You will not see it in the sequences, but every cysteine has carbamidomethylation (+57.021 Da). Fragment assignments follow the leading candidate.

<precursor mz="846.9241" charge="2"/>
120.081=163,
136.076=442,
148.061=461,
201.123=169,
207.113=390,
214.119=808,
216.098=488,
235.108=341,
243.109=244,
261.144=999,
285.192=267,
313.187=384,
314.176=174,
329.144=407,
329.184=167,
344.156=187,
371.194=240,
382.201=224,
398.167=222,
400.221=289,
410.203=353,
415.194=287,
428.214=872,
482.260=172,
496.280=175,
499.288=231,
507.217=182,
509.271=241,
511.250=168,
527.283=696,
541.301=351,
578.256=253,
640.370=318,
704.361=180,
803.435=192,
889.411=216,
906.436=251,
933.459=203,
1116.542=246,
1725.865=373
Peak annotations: y1 = 148.061 | y2 = 261.144 | b3 = 214.119 | b4 = 313.187 | b5 = 428.214 | b6 = 527.283 | b7 = 640.370 | b8 = 803.435 | y3-H2O = 371.194 | b5-H2O = 410.203 | b6-H2O = 509.271 | a4 = 285.192 | a5 = 400.221 | a6 = 499.288 | internal-TN = 216.098 | internal-NQ = 243.109 | internal-SQL = 329.184 | internal-TNQ = 344.156 | internal-TNQA = 415.194 | internal-YTNQ = 507.217 | imm(Y) = 136.076
Sequence: GGVVDVLYTNQASQLE (99%)
Modifications: none | Formula: C73H117N19O27 | Calculated monoisotopic mass: 1691.8366 Da | Precursor error: -1.8 ppm | Backbone bonds with an ion: 8 of 15 | Protein's organism: Verticillium dahliae | Order not fixed by the main ion series: G1-V3, T9-Q14

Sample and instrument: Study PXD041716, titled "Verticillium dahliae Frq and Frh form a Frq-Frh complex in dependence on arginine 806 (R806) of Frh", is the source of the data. In terms of species, the sample is from Verticillium dahliae JR2. Experimental condition: strain: JR2; material: mycelium; medium: simulated xylem medium; time: 2 days; extract: GFP pull-down eluate. Digestion enzyme: trypsin. Instrument for these spectra: Q Exactive HF. Peaks come from MaxQuant's processed lists, in which most multiply charged fragments are given as 1+.